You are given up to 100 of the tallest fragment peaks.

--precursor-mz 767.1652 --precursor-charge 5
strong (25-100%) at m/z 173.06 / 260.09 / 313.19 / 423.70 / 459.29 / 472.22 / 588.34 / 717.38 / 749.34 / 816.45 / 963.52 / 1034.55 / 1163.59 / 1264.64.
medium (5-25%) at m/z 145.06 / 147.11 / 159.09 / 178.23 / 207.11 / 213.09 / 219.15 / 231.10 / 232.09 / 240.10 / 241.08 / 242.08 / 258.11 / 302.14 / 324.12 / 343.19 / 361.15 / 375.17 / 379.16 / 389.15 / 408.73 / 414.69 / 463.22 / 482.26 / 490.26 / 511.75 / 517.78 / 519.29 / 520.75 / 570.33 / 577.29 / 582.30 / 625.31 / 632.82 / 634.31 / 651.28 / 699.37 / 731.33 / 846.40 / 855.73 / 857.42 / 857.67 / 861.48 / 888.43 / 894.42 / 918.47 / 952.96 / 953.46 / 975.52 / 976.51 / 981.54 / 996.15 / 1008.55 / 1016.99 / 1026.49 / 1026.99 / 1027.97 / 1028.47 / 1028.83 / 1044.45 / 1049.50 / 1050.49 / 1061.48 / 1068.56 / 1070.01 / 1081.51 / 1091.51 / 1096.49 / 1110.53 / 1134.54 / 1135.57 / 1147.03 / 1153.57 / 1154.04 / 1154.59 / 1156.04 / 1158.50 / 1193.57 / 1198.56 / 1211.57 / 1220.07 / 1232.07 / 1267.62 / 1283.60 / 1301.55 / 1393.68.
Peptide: N(deam)GSFWRPPPLNPYLHGMSEEQETEAFVEEPSKK (confident)
Elemental formula: C172H251N43O55S; Calculated monoisotopic mass: 3830.7886 Da; Error: +0.3 ppm; Bonds covered: 23 of 32; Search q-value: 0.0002; Protein match: U2 snRNP-associated SURP motif-containing protein (U2surp, Q6NV83); Location: 499-531; Species: Mus musculus; Neutral mass: 3830.790 Da
Annotation:
147.11,y1
459.29,y4
588.34,y5
717.38,y6
816.45,y7
408.73,y7²⁺
963.52,y8
482.26,y8²⁺
1034.55,y9
517.78,y9²⁺
1163.59,y10
582.30,y10²⁺
1264.64,y11
632.82,y11²⁺
1393.68,y12
1027.97,y18²⁺
1096.49,y19²⁺
731.33,y19³⁺
855.73,y22³⁺
996.15,y26³⁺
173.06,b2
260.09,b3
749.34,b6
375.17,b6²⁺
846.40,b7
423.70,b7²⁺
472.22,b8²⁺
520.75,b9²⁺
577.29,b10²⁺
1267.62,b11
634.31,b11²⁺
1026.99,b18²⁺
1091.51,b19²⁺
1156.04,b20²⁺
1220.07,b21²⁺
570.33,y5-H2O
699.37,y6-H2O
242.08,b3-H2O
389.15,b4-H2O
414.69,b7-H2O²⁺
463.22,b8-H2O²⁺
511.75,b9-H2O²⁺
1135.57,b10-H2O
625.31,b11-H2O²⁺
1147.03,b20-H2O²⁺
145.06,a2
232.09,a3
213.09,internal-ET-H2O
231.10,internal-ET
240.10,internal-EQ-H2O
258.11,internal-EQ
302.14,internal-TEA
313.19,internal-PSK
343.19,internal-WR
490.26,internal-FWR
519.29,internal-PPPLN
159.09,imm W
1028.47,y18²⁺ 13C

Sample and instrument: The sample under study is from Mus musculus. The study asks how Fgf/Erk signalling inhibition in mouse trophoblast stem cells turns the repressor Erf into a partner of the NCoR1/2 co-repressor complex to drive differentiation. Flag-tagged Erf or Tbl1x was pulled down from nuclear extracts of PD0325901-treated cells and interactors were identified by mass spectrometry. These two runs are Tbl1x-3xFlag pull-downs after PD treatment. The sample: strain: TSGFP trophoblast stem cell line; material: trophoblast stem cells; genotype: Tbl1x-3xFlag overexpression; treatment: PD0325901; dose: 3 µM; extract: anti-FLAG co-immunoprecipitation of nuclear extract, on-bead digest; method: Orbitrap Fusion Lumos. The digestion used trypsin. Dissociation method: HCD.